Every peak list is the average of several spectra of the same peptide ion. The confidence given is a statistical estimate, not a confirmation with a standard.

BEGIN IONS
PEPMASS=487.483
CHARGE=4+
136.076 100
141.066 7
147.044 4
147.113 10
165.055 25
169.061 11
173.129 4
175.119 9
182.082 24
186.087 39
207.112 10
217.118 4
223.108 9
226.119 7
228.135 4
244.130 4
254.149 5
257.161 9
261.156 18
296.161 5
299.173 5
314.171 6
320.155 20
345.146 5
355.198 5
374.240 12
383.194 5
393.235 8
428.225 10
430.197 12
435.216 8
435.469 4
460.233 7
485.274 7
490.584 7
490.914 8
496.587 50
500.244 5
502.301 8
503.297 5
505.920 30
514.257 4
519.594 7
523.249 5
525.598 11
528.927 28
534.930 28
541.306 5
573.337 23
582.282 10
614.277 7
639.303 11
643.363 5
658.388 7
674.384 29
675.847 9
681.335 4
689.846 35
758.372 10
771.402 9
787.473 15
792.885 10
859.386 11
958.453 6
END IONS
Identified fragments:
immonium Y: 136.076
y1: 182.082
y2: 345.146
b4: 428.225
b12(3+): 460.233
b13(3+): 505.920
b14(3+): 534.930
b5: 541.306
b12-NH3(2+): 681.335
b12(2+): 689.846
b13(2+): 758.372
b7: 771.402
b14-H2O(2+): 792.885
Plausible peptides:
- GVRDLTEHQRGEHSYY, probability 0.90
Modified residues: none; Molecular formula: C83H123N27O28; Intensity explained: 34%; Organism: Escherichia coli; Residues the ladder does not order: G1-D4, T6-E7, H8-E12

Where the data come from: The sample was sourced from Escherichia coli. Fragmentation = HCD.